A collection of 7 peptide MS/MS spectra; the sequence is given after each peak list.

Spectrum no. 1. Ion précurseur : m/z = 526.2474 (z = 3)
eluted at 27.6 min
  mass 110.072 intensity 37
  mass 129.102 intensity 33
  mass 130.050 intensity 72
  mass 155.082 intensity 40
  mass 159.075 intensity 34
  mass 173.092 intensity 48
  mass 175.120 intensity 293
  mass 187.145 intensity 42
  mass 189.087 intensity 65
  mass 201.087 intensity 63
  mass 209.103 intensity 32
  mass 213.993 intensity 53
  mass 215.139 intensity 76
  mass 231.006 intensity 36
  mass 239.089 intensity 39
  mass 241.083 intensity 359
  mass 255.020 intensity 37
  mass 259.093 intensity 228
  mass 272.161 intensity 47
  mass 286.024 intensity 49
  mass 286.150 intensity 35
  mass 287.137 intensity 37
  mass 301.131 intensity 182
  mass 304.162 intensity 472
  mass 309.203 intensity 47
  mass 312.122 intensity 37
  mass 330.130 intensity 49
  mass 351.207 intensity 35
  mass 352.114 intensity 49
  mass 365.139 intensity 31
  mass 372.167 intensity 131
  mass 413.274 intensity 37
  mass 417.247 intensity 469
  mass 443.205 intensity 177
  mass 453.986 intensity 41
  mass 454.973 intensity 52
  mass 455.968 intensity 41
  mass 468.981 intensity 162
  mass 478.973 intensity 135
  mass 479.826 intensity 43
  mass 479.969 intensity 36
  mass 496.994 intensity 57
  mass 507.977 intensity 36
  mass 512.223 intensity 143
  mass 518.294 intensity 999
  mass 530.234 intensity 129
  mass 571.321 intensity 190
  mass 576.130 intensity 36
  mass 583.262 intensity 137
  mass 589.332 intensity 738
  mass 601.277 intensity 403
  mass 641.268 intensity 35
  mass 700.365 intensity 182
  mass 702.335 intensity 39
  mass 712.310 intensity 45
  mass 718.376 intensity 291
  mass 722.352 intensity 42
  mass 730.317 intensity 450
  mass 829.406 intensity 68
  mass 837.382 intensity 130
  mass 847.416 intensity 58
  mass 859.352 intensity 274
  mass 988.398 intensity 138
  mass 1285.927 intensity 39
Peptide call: YHAASAEEQ(deam)ATIER
Confidence: very strong
Mass error: +2.4 ppm; Species: Homo sapiens
Fragment assignments: y4 518.294; y5 589.332; y2 304.162; y3 417.247; b7 730.317; b6 601.277; int(EE-18) 241.083; y1 175.120; y6 718.376; b8 859.352; int(EE) 259.093; y5-18 571.321; b2 301.131; y6-18 700.365; b4 443.205; b5-18 512.223; b9 988.398; b6-18 583.262; b3 372.167; b5 530.234; int(TI) 215.139; y7-18 829.406; int(AE) 201.087; y7 847.416; int(AEE) 330.130; int(AT) 173.092; b7-18 712.310; int(TI-28) 187.145; int(AT-18) 155.082; int(AEE-18) 312.122; y2-17 287.137; immonium H 110.072; y2-18 286.150; int(AS) 159.075; int(HA) 209.103

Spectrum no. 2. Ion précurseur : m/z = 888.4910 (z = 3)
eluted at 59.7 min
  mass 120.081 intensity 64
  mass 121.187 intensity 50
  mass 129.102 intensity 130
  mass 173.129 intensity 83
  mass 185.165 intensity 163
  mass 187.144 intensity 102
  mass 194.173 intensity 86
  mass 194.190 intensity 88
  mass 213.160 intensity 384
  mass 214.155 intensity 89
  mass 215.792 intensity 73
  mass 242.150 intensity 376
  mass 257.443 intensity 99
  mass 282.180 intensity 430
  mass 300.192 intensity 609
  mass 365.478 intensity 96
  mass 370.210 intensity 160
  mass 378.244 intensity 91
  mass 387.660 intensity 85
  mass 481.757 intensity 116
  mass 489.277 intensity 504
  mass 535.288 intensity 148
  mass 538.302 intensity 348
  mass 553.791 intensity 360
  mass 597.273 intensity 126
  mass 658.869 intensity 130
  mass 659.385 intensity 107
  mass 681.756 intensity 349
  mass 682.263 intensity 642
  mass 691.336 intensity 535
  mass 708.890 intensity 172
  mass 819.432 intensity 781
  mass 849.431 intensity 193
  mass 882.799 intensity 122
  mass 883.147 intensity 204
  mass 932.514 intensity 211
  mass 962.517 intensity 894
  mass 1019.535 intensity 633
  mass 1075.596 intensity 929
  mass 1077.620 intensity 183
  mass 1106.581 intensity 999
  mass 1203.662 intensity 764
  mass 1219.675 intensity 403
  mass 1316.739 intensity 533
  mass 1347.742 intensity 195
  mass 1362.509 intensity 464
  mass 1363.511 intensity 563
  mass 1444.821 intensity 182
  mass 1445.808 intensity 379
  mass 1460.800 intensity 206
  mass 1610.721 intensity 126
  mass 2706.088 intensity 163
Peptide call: (ac)-MTSFRLALIQLQISSIKSDNVTR
Confidence: very strong
Mass error: +1.3 ppm; Species: Homo sapiens
Fragment assignments: y10 1106.581; b9 1075.596; b8 962.517; y7 819.432; b10 1203.662; y9 1019.535; y6 691.336; b11 1316.739; y4 489.277; y11 1219.675; int(IQ) 242.150; y10^2 553.791; b9^2 538.302; y8 932.514; y13 1460.800; y12 1347.742; b7 849.431; b12 1444.821; int(QLQ) 370.210; b11^2 658.869; parent-17^3 882.799; b8^2 481.757; int(IQ-28) 214.155; immonium F 120.081

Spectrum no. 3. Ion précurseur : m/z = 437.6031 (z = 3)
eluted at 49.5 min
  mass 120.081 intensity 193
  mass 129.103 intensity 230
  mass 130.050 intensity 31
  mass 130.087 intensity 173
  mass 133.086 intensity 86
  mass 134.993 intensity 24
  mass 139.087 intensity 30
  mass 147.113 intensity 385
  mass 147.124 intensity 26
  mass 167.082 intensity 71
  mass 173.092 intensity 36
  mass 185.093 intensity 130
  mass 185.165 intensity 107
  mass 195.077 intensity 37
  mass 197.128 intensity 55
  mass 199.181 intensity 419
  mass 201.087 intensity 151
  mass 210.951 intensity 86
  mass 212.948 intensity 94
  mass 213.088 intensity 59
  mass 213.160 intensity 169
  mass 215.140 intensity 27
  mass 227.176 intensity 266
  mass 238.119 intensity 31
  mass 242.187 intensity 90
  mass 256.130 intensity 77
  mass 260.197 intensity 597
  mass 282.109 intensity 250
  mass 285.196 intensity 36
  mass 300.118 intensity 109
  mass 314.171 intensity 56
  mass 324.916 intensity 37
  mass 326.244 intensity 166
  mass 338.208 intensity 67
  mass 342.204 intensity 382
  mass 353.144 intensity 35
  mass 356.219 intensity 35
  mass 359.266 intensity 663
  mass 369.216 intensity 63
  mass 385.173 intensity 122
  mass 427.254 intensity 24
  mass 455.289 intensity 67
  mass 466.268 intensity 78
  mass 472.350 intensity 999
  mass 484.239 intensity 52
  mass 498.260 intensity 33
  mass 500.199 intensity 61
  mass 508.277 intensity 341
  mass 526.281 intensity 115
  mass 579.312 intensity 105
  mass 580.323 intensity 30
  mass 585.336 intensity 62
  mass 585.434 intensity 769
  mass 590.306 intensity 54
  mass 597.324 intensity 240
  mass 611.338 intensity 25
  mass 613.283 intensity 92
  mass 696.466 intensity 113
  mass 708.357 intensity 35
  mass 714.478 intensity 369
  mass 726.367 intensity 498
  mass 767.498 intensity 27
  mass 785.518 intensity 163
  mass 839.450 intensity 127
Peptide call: LLDPSAEIIVLK
Confidence: very strong
Mass error: +1.3 ppm; Species: Homo sapiens
Fragment assignments: y4 472.350; y5 585.434; y3 359.266; y2 260.197; b7 726.367; a2 199.181; y1 147.113; b3 342.204; y6 714.478; b5-18 508.277; b2 227.176; int(DPS-18) 282.109; b6 597.324; y1-18 129.103; y1-17 130.087; int(IV) 213.160; int(IIV) 326.244; y7 785.518; int(AE) 201.087; int(PS) 185.093; b8 839.450; int(PSAE) 385.173; y6-18 696.466; int(DPS) 300.118; int(IV-28) 185.165; b6-18 579.312; y2-18 242.187; int(PSA) 256.130; int(PS-18) 167.082; int(EII-18) 338.208; int(EIIV) 455.289; int(DP) 213.088; int(AEI) 314.171; int(AE-28) 173.092; b7-18 708.357; int(EII) 356.219; int(PSAEI) 498.260; int(PSA-18) 238.119; y7-18 767.498; int(PSAEII) 611.338; int(AEII) 427.254

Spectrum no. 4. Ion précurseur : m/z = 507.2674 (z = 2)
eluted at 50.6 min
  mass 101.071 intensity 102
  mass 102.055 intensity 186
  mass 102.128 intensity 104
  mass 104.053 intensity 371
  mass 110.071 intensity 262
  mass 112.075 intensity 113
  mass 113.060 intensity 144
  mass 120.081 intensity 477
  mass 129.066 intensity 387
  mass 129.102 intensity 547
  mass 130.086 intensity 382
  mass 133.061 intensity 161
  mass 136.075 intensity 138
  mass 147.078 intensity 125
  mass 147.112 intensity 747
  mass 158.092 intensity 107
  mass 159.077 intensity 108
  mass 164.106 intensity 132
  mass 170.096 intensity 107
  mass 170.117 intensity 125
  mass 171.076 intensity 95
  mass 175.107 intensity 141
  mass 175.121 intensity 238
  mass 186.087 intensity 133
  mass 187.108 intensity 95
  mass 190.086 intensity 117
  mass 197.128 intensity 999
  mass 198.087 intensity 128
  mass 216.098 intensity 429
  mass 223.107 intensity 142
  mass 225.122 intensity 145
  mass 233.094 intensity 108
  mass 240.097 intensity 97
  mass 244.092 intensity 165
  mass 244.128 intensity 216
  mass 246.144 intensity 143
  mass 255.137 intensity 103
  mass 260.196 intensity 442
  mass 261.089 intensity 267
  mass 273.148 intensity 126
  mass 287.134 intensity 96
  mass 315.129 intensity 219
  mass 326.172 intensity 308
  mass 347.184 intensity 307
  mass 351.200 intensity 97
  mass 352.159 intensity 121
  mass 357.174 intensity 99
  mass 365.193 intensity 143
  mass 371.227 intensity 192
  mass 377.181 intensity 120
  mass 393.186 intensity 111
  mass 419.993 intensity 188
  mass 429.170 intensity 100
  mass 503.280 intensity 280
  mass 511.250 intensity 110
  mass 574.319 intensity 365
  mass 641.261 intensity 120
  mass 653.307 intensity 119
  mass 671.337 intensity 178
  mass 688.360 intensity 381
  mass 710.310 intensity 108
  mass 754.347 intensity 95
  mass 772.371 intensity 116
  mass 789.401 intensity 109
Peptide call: (pyro)-QITNANELK
Confidence: very strong
Mass error: +1.3 ppm; Species: Homo sapiens
Fragment assignments: a2 197.128; y1 147.112; y1-18 129.102; y2 260.196; y1-17 130.086; y6 688.360; y5 574.319; b3 326.172; y4 503.280; int(ANE) 315.129; y3-18 371.227; immonium E 102.055; y6-17 671.337; b2 225.122; b5 511.250; y7 789.401; immonium Q 101.071; int(NANE) 429.170; int(NEL) 357.174; int(TNA) 287.134

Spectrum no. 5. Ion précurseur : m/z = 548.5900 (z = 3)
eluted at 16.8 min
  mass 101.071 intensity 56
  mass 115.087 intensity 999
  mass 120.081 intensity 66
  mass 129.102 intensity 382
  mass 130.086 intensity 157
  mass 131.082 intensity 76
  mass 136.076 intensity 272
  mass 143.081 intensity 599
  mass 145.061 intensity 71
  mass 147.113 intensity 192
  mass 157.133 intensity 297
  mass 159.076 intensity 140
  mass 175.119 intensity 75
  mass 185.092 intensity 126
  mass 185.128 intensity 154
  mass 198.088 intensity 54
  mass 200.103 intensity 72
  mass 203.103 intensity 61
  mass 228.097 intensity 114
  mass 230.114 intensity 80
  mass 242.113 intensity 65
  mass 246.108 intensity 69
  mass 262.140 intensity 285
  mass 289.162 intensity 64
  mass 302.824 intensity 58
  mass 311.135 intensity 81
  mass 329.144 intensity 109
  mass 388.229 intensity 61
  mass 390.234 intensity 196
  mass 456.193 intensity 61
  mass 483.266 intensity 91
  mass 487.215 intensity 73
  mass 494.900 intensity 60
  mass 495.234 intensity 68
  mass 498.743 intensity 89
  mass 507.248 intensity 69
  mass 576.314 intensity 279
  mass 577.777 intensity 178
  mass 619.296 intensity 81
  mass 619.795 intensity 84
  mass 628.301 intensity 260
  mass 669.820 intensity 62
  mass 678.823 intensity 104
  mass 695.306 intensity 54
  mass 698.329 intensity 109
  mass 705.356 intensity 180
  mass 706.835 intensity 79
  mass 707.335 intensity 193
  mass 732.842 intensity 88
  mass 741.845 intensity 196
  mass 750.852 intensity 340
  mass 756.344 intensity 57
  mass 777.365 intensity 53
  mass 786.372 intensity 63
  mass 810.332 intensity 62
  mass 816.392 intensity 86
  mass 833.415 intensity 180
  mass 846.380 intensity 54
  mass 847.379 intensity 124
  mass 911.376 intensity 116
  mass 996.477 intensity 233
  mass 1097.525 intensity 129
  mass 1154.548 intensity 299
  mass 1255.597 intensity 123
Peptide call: AASGTTGTYQEWKDK isolated at M+1
Confidence: strong
Species: Homo sapiens
Fragment assignments: a2 115.087; b2 143.081; y1-18 129.102; y13^2 750.852; y9 1154.548; y2 262.140; y4 576.314; immonium Y 136.076; y10^2 628.301; y7 996.477; y3 390.234; y13-18^2 741.845; y12^2 707.335; y1 147.113; y5 705.356; y6 833.415; y9^2 577.777; y1-17 130.086; int(AS) 159.076; y8 1097.525; int(TT-18) 185.092; y10 1255.597; int(SGT-18) 228.097; y12-18^2 698.329; y11^2 678.823; y7^2 498.743; y6-17 816.392; y10-18^2 M+1 619.795; y10-18^2 619.296; b3 230.114; int(AS-28) 131.082; int(SG) 145.061; int(SGT) 246.108; y14^2 786.372; y11-18^2 669.820; int(TT) 203.103; immonium Q 101.071; y14-18^2 777.365

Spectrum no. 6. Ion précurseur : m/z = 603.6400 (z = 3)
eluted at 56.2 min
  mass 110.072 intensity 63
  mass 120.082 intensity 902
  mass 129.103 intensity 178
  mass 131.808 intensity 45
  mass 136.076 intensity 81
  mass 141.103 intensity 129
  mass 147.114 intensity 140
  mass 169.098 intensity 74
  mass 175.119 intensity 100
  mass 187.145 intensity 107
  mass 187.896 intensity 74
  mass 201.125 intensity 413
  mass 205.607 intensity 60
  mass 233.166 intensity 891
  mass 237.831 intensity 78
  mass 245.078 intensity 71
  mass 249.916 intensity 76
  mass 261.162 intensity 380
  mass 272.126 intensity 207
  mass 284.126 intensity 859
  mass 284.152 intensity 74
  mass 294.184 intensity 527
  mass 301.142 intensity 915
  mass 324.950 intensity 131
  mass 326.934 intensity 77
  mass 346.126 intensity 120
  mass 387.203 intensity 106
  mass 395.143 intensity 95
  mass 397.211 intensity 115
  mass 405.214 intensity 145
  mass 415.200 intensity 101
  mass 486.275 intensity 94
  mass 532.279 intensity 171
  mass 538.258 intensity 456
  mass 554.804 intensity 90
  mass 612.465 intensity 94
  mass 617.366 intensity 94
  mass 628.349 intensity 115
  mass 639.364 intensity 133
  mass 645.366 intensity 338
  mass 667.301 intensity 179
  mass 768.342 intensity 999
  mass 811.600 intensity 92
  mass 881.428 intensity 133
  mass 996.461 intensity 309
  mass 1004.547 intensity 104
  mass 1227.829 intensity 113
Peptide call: LFVGN(deam)LPADITEDEFK
Confidence: very strong
Mass error: +5.6 ppm; Species: Homo sapiens
Fragment assignments: y6 768.342; immonium F 120.082; a2 233.166; int(PAD) 284.126; y2 294.184; y4 538.258; b2 261.162; b6 645.366; y8 996.461; int(VGN(deam)) 272.126; y5 667.301; y1-18 129.103; b5 532.279; y3-18 405.214; y1 147.114; y7 881.428; int(PA-28) 141.103; int(TED) 346.126; b6-17 628.349; int(N(deam)LPA) 397.211; a6 617.366; int(PA) 169.098; int(ED) 245.078

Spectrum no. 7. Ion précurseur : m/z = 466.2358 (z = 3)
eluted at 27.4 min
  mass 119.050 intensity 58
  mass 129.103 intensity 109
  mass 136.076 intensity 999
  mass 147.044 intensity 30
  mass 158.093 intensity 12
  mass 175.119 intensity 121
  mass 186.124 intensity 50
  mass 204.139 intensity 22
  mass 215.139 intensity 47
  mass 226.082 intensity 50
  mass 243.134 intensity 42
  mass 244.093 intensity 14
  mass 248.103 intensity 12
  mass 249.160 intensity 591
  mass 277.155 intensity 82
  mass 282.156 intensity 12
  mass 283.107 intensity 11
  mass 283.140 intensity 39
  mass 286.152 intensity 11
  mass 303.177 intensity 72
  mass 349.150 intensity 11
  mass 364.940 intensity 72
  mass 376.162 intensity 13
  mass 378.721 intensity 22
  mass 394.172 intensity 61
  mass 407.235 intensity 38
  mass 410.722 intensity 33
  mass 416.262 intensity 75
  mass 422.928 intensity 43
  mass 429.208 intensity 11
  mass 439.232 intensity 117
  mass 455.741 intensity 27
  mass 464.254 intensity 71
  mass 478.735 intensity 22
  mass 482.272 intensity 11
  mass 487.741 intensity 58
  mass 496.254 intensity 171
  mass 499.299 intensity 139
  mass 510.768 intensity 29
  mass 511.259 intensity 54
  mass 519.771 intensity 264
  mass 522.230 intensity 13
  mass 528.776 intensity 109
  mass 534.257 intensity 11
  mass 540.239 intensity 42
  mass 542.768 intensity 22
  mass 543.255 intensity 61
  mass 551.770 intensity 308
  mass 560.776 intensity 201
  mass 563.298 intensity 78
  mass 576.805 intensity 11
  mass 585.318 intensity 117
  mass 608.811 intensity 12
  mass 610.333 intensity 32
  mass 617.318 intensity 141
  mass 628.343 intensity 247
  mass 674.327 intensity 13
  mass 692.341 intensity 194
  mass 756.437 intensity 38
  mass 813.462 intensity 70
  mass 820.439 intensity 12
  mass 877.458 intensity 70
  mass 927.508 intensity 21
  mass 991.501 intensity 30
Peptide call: YLENGKEM(ox)LQR
Confidence: very strong
Mass error: +2.8 ppm; Species: Homo sapiens
Fragment assignments: immonium Y 136.076; a2 249.160; y9-18^2 551.770; y5-64 628.343; y9^2 560.776; y5 692.341; y8^2 496.254; y10^2 617.318; y4-64 499.299; y1 175.119; y10-64^2 585.318; y7^2 439.232; y9-64^2 528.776; b2 277.155; y4 563.298; y3 416.262; y2 303.177; y8-64^2 464.254; y7-64 813.462; y7 877.458; y8-17^2 487.741; int(GK) 186.124; int(EN-18) 226.082; int(LE-28) 215.139; int(LE) 243.134; y6-64 756.437; y7-64^2 407.235; y6^2 410.722; y8 991.501; y6-64^2 378.721; y8-64 927.508; int(EN) 244.093; y5-18 674.327; y4^2 282.156; y6 820.439; y1-17 158.093; int(ENGK) 429.208; y2-17 286.152

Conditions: The analysed material came from Homo sapiens. Enzyme used for proteolysis: trypsin. MS2 fragmentation method: HCD.